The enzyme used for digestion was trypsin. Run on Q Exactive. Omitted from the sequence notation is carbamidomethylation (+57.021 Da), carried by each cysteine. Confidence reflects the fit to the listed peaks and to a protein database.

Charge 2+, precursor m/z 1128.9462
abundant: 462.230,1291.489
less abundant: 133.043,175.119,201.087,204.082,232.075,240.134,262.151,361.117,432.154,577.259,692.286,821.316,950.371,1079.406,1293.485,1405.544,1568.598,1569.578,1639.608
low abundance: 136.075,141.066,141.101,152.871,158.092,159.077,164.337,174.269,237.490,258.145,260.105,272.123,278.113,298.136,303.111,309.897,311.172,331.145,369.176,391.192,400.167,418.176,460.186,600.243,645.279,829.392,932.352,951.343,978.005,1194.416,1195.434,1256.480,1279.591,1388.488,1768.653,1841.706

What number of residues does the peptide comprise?
Residue count: 20.

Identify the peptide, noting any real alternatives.
ASVCAEAYNPDEEEDDAESR (0.99)

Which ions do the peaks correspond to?
133.04  imm C(cam)
136.08  imm Y
141.07  b2-H2O
158.09  y1-NH3
159.08  b2
175.12  y1
201.09  internal AE
204.08  internal CA-CO
232.08  internal CA
240.13  b3-H2O
258.15  b3
260.11  internal VC
262.15  y2
272.12  internal AEA
278.11  internal YN
331.15  internal VCA
361.12  internal CAE
391.19  y3
400.17  b4-H2O
418.18  b4
432.15  internal CAEA
460.19  internal VCAE
462.23  y4
577.26  y5
600.24  b6-H2O
692.29  y6
821.32  y7
932.35  y8-H2O
950.37  y8
1079.41  y9
1291.49  y11
1388.49  y12-NH3
1405.54  y12
1568.60  y13
1768.65  y15

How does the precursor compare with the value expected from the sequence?
Calc. m/z 1128.9453, error +0.8 ppm.

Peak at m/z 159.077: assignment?
m/z 159.077 is assigned as b2, that is, the first 2 residues (AS), charge 1+.

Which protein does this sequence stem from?
cAMP-dependent protein kinase type II-beta regulatory subunit (Prkar2b, P31324), residues 111 to 130.